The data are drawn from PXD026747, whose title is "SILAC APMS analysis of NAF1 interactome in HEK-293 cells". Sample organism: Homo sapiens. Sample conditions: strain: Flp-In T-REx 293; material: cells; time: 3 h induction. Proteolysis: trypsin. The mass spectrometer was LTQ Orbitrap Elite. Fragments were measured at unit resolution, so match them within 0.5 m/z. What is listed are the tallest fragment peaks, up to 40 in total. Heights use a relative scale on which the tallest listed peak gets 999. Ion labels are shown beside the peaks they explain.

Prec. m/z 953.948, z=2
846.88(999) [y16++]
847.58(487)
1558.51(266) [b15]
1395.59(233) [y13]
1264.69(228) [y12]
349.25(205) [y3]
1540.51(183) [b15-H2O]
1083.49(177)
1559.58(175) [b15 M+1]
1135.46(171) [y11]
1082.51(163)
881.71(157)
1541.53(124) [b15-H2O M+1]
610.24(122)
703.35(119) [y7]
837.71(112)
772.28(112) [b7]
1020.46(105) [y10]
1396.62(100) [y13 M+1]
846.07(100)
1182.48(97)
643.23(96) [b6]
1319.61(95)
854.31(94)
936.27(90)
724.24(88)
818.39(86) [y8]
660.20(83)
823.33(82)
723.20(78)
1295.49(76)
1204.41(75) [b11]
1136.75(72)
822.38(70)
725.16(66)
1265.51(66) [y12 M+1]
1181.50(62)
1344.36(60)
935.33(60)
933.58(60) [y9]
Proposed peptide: VDPSLMEDSDDGPSLPTK[+4.0251]
Estimated probability: 0.99
Other candidates: -
Modified residues: a SILAC label on K18
Formula: C79H123[2H]4N19O33S
Intensity explained: 58%
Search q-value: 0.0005
Protein: Protein RER1 (RER1, O15258)
Organism: Homo sapiens
Precursor neutral mass: 1905.881 Da